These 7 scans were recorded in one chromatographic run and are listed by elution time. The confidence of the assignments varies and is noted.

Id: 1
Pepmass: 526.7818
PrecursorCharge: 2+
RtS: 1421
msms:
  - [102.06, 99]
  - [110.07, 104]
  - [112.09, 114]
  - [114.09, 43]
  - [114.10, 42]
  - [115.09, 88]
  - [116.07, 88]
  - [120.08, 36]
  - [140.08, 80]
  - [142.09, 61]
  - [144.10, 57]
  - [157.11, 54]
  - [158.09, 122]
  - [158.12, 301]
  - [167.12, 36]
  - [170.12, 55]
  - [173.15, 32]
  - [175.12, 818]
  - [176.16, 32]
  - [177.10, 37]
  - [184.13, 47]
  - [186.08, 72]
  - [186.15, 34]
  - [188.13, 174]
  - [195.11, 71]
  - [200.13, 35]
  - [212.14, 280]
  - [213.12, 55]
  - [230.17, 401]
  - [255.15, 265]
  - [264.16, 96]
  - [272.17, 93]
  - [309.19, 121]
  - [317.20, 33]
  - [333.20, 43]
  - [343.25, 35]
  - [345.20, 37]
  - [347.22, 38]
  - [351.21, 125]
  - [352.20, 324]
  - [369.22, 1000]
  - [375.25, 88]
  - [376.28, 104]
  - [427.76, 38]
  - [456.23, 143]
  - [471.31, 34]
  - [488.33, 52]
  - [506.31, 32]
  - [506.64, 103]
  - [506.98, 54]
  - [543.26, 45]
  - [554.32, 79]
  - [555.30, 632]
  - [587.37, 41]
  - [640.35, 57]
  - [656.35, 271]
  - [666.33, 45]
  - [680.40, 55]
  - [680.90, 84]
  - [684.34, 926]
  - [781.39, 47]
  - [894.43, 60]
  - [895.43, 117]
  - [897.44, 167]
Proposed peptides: {"[TMT6plex]-DE[Dehydrated]VEPPR": 0.50, "[TMT6plex]-D[Dehydrated]EVEPPR": 0.35}
The site of the modification is ambiguous.
Assignments under the best match: 102.06 is imm E, 112.09 is imm R-NH3, 157.11 is y1-H2O+, 158.09 is y1-NH3+, 167.12 is PP-CO internal, 175.12 is y1+, 195.11 is PP internal, 230.17 is intact tag, 255.15 is y2-NH3+, 272.17 is y2+, 317.20 is a1+, 345.20 is b1+, 351.21 is y3-H2O+, 352.20 is y3-NH3+, 369.22 is y3+, 456.23 is b2+, 555.30 is b3+, 656.35 is a4+, 666.33 is b4-H2O+, 684.34 is b4+, 781.39 is b5+

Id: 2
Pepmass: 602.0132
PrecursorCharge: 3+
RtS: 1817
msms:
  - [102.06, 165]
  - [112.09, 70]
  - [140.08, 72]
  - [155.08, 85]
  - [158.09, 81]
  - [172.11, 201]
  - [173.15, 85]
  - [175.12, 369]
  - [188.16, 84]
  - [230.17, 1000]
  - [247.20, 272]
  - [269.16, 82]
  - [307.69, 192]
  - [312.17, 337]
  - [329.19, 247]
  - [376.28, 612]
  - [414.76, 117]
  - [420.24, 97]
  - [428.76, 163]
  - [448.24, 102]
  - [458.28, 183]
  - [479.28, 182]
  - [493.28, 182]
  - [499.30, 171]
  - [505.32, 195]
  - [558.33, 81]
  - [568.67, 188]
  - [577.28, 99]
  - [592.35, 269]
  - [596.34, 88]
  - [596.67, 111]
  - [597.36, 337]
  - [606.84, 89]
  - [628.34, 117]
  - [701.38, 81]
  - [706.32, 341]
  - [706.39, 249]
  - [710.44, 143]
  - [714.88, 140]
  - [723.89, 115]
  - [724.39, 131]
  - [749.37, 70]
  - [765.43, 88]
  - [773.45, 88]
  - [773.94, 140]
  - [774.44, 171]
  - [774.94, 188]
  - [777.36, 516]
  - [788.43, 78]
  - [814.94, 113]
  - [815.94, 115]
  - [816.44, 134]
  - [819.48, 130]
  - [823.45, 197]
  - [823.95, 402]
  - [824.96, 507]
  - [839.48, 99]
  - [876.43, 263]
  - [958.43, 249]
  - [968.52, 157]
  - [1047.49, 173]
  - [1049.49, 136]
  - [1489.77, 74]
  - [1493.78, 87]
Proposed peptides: {"[TMT6plex]-K[Succinyl]RLEELNSEK[TMT6plex]": 0.90}
Modifications: a TMT 6/10/11-plex tag on the N-terminus, succinylation on K1 and a TMT 6/10/11-plex tag on K10 | Formula: C72[13C]8H136N18[15N]2O26 | Calculated mass: 1803.0144 Da
Assignments: 102.06 is imm E, 112.09 is imm R-NH3, 230.17 is intact tag, 307.69 is b2++, 376.28 is y1+, 420.24 is b4-NH3++, 428.76 is b4++, 458.28 is b1+, 493.28 is b5++, 505.32 is y2+, 592.35 is y3+, 596.34 is prec-NH3+++, 596.67 is prec-NH3+++ isotope, 597.36 is b2-NH3+, 606.84 is b7++, 706.39 is y4+, 710.44 is b3-NH3+, 714.88 is b9++, 819.48 is y5+, 839.48 is b4-NH3+, 968.52 is b5-NH3+

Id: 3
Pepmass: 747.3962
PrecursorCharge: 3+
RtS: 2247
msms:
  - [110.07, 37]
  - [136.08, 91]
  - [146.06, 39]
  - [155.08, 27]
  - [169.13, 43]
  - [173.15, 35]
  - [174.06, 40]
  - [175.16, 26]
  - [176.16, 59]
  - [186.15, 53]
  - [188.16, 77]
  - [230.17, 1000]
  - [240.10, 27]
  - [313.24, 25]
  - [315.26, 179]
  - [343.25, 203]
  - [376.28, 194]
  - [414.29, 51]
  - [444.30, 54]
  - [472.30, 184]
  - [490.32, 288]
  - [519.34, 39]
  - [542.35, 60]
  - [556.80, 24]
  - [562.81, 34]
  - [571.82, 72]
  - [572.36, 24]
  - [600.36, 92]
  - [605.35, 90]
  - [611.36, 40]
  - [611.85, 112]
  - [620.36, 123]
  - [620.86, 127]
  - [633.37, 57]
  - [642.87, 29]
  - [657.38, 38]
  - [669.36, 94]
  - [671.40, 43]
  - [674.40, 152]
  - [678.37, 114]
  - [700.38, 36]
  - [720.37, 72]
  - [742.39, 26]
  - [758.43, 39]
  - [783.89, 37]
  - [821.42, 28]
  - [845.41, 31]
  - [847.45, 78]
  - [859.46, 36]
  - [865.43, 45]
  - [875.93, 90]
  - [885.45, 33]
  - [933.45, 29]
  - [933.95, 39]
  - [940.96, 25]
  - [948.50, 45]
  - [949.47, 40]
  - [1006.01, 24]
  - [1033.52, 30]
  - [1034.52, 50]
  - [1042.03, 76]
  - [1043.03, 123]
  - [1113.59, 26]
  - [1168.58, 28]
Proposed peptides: {"[TMT6plex]-IEQGW[Trp->Kynurenin]TYGPVRDDNK[TMT6plex]": 0.90}
Modifications: a TMT 6/10/11-plex tag on the N-terminus, oxidation to kynurenine on W5 and a TMT 6/10/11-plex tag on K15 | Formula: C93[13C]8H156N24[15N]2O31 | Calculated mass: 2239.1639 Da
Assignments: 136.08 is imm Y, 230.17 is intact tag, 315.26 is a1+, 343.25 is b1+, 376.28 is y1+, 444.30 is a2+, 472.30 is b2+, 490.32 is y2+, 556.80 is y8-NH3++, 572.36 is a3+, 600.36 is b3+, 605.35 is y3+, 657.38 is b4+, 720.37 is y4+, 783.89 is y11-NH3++, 847.45 is b5+, 875.93 is b13++, 948.50 is b6+, 949.47 is y14++, 1168.58 is b8+

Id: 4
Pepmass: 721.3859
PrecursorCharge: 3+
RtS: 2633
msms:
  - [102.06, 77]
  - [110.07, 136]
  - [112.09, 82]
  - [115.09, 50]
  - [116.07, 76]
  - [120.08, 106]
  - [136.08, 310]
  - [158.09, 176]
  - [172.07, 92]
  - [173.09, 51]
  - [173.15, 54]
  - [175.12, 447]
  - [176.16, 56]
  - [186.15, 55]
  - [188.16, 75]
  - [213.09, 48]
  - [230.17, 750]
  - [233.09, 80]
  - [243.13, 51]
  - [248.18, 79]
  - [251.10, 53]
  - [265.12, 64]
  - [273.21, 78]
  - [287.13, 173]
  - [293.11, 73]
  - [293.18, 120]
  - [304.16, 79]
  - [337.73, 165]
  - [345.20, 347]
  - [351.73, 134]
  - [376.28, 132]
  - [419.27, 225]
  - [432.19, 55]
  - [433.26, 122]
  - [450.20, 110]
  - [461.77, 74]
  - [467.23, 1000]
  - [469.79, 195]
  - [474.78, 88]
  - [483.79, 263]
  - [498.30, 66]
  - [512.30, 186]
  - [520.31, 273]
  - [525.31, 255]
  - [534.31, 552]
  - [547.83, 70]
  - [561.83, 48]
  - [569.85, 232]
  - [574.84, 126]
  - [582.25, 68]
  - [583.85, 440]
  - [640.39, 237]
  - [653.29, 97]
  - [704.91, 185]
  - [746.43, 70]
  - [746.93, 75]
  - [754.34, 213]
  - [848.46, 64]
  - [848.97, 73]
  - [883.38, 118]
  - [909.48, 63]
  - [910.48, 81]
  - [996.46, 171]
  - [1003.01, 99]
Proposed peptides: unidentified

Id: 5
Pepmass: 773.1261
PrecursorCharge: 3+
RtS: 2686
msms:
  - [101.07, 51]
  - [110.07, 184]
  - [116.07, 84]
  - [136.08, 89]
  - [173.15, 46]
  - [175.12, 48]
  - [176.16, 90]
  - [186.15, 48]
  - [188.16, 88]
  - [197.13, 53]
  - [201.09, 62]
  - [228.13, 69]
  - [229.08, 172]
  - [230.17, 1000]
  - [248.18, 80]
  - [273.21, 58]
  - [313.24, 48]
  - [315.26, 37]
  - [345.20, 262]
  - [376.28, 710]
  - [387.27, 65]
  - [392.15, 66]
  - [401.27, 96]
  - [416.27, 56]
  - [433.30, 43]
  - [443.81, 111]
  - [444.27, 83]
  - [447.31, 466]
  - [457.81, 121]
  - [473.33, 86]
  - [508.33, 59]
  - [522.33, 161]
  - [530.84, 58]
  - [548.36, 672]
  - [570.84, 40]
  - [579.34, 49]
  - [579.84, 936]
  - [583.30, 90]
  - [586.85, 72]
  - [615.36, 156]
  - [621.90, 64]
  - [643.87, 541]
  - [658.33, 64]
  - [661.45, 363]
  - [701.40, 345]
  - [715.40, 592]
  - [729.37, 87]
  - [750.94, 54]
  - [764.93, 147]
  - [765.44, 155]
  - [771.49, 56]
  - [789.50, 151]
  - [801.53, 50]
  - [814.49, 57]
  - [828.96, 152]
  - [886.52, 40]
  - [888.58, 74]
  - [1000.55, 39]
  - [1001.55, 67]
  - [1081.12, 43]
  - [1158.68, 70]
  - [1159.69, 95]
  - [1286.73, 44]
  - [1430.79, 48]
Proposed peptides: {"[TMT6plex]-DVK[TMT6plex]LEDAGE[Methyl]VQLTAK[TMT6plex]": 0.90}
Modifications: a TMT 6/10/11-plex tag on the N-terminus, a TMT 6/10/11-plex tag on K3, methylation on E9 and a TMT 6/10/11-plex tag on K15 | Formula: C94[13C]12H180N21[15N]3O32 | Calculated mass: 2316.3509 Da
Assignments: 101.07 is imm Q, 201.09 is GE[Methyl] internal, 228.13 is VQ internal, 230.17 is intact tag, 345.20 is b1+, 376.28 is y1+, 401.27 is b3++, 416.27 is a2+, 444.27 is b2+, 447.31 is y2+, 457.81 is b4++, 522.33 is b5++, 548.36 is y3+, 570.84 is b6-H2O++, 579.84 is b6++, 615.36 is b7++, 643.87 is b8++, 661.45 is y4+, 715.40 is b9++, 764.93 is b10++, 765.44 is b10++ isotope, 771.49 is y5-H2O+, 789.50 is y5+, 801.53 is b3+, 828.96 is b11++, 888.58 is y6+, 1158.68 is b6+, 1159.69 is y9+, 1286.73 is b8+

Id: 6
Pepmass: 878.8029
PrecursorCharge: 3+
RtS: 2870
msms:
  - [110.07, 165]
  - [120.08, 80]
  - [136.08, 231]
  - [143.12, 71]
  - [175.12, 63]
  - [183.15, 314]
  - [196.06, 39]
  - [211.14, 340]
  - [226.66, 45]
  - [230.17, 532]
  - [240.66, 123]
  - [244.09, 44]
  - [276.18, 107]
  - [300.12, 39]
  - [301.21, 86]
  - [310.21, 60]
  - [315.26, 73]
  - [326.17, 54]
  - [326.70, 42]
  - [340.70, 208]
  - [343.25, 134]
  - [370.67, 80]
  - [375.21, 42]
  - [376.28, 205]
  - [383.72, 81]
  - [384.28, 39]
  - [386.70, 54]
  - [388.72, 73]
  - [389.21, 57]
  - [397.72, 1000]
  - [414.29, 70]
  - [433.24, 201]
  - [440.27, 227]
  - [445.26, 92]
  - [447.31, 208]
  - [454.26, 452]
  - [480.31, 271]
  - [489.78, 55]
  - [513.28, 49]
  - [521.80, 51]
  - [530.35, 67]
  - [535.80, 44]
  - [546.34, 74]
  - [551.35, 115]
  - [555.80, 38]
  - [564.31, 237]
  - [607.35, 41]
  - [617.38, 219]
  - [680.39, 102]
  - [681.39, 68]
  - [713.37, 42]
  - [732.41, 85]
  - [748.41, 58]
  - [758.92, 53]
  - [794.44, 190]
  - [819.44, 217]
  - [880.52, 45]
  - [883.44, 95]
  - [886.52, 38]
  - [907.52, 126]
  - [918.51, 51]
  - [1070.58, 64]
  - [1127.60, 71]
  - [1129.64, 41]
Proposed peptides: {"[TMT6plex]-IHAENLYGISDPLVSDSM[Oxidation]K[TMT6plex]A": 0.99}
Modifications: a TMT 6/10/11-plex tag on the N-terminus, oxidation on M18 and a TMT 6/10/11-plex tag on K19 | Formula: C110[13C]8H190N26[15N]2O37S | Calculated mass: 2633.3776 Da
Assignments: 110.07 is imm H, 136.08 is imm Y, 183.15 is PL-CO internal, 211.14 is PL internal, 230.17 is intact tag, 240.66 is b2++, 244.09 is EN internal, 276.18 is b3++, 300.12 is SDP internal, 310.21 is PLV internal, 315.26 is a1+, 326.17 is DPL internal, 340.70 is b4++, 343.25 is b1+, 388.72 is b5-H2O++, 389.21 is b5-NH3++, 397.72 is b5++, 445.26 is b6-H2O++, 447.31 is y2+, 454.26 is b6++, 480.31 is b2+, 530.35 is y3-CH4SO+, 535.80 is b7++, 551.35 is b3+, 555.80 is b8-NH3++, 564.31 is b8++, 617.38 is y4-CH4SO+, 680.39 is b4+, 681.39 is y4+, 732.41 is y5-CH4SO+, 794.44 is b5+, 819.44 is y6-CH4SO+, 883.44 is y6+, 907.52 is b6+, 918.51 is y7-CH4SO+, 1070.58 is b7+, 1127.60 is b8+

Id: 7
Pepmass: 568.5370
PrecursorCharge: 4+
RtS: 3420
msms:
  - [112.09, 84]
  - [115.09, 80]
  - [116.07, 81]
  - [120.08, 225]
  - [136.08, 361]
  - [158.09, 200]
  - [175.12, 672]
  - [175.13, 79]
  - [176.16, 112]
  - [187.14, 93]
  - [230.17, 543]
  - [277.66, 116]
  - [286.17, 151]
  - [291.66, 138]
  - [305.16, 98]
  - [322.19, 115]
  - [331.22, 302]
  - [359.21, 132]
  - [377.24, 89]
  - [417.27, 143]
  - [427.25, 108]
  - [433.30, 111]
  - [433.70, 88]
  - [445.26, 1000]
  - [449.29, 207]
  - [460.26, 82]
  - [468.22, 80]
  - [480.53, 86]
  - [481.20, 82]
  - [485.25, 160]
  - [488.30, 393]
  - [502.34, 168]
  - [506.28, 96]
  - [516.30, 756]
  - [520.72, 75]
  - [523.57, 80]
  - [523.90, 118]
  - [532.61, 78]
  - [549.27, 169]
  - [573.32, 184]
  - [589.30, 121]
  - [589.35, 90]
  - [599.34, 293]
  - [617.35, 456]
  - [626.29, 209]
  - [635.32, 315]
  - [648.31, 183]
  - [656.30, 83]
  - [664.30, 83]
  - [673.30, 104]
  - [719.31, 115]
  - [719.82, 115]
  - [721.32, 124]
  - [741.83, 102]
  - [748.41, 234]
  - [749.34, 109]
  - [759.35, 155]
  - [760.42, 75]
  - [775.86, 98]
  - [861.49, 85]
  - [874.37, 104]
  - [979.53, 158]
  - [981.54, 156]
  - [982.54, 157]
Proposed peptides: {"[TMT6plex]-TNATITELVIGNEYYFR with a potassium ion in place of a proton (+37.956 Da); the site is not settled": 0.90}
Assignments: 112.09 is imm R-NH3, 120.08 is imm F, 136.08 is imm Y, 158.09 is y1-NH3+, 175.12 is y1+, 230.17 is intact tag, 286.17 is ATI internal, 305.16 is y2-NH3+, 322.19 is y2+, 331.22 is b1+, 417.27 is a2+, 427.25 is b2-H2O+, 445.26 is b2+, 468.22 is y3-NH3+, 485.25 is y3+, 488.30 is a3+, 516.30 is b3+, 589.35 is a4+, 599.34 is b4-H2O+, 617.35 is b4+, 648.31 is y4+

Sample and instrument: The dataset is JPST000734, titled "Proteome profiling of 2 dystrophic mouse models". Organism: Mus musculus. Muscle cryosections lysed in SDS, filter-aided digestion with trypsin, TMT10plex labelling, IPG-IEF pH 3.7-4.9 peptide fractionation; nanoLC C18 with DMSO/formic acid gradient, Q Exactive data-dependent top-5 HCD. Recorded for this sample: strain: C57BL/6 background; material: tibialis anterior muscle; health: mixed: healthy and Duchenne muscular dystrophy models; time: 80 weeks of age; multiplexed genotypes: wild type, mdx, mdx52 (3 mice each); fraction: IEF fraction 47. Enzyme: trypsin. MS instrument: Q Exactive | fragmentation: HCD.